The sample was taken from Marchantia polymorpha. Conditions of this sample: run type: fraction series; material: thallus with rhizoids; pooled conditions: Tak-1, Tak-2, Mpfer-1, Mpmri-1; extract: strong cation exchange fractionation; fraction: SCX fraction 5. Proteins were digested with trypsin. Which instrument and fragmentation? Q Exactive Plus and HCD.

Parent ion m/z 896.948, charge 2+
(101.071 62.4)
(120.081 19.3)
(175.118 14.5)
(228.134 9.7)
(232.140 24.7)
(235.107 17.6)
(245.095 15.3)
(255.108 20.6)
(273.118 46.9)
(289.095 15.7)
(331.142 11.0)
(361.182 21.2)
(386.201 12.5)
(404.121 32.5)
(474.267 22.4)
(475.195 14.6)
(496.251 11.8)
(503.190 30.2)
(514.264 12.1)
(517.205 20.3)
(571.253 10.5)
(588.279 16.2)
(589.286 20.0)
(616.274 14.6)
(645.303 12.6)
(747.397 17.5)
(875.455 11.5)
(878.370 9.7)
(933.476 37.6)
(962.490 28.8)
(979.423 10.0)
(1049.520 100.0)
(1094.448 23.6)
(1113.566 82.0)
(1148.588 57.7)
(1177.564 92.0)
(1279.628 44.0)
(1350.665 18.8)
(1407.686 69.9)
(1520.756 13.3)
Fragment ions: 101.071 is imm Q, 175.118 is y1, 232.140 is y2, 255.108 is b3-H2O, 273.118 is b3, 361.182 is y3, 386.201 is b4, 474.267 is y4, 496.251 is b6-H2O, 514.264 is b6, 645.303 is b7, 747.397 is y7, 875.455 is y8, 962.490 is y9, 1049.520 is y10, 1148.588 is y11, 1279.628 is y12, 1350.665 is y13, 1407.686 is y14
Potential peptides: {"GSQIGAMVSSQSSVIEGR": "99%"}
Formula: C72H125N23O28S; Calculated monoisotopic mass: 1791.8785 Da; Cleavages seen: 13 of 17; Measured neutral mass: 1791.881 Da
Further peaks fit a co-eluting peptide: IC[Carbamidomethyl]GADVPM[Oxidation]PYAANLER/2 at m/z 896.92, with 331.142 is b3, 517.205 is b5, 616.274 is b6, 933.476 is y8, 1177.564 is y10